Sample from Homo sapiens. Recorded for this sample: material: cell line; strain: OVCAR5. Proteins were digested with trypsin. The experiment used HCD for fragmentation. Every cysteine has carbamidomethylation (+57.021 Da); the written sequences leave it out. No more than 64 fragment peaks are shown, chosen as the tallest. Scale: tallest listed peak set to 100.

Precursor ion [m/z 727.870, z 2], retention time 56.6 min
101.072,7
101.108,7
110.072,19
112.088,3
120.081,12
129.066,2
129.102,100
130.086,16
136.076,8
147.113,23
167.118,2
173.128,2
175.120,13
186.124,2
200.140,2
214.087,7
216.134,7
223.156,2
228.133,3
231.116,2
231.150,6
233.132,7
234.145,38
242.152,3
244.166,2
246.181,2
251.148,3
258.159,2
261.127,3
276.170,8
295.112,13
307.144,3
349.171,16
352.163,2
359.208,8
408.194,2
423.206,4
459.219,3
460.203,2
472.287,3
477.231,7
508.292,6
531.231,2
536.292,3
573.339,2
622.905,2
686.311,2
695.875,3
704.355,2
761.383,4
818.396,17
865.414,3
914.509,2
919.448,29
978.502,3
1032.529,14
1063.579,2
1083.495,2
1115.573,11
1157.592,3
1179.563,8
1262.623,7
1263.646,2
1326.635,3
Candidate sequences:
1. KFM[Oxidation]ITGGNLQDSK: confident
Chemical formula: C62H103N17O21S; Matched intensity: 79%; Source protein: Deoxyribonuclease TATDN1 (TATDN1, Q6P1N9); Organism: Homo sapiens; Precursor neutral mass: 1453.725 Da
Identified fragments:
101.072: Imm-Q
101.108: a1
120.081: Imm-F
129.102: y1-H2O
130.086: y1-NH3
147.113: y1
200.140: internal NL-CO
216.134: y2-H2O
228.133: internal NL
233.132: internal M[Oxidation]I-CO
234.145: y2
242.152: internal LQ
258.159: b2-H2O
261.127: internal M[Oxidation]I
276.170: b2
295.112: internal FM[Oxidation]
349.171: y3
359.208: b3-CH4SO
408.194: internal FM[Oxidation]I
423.206: b3
459.219: y4-H2O
460.203: y4-NH3
477.231: y4
508.292: a4
536.292: b4
573.339: b5-CH4SO
704.355: y6
761.383: y7
818.396: y8
865.414: b8
914.509: b9-CH4SO
919.448: y9
978.502: b9
1032.529: y10
1115.573: y11-CH4SO
1157.592: b11-CH4SO
1179.563: y11
1326.635: y12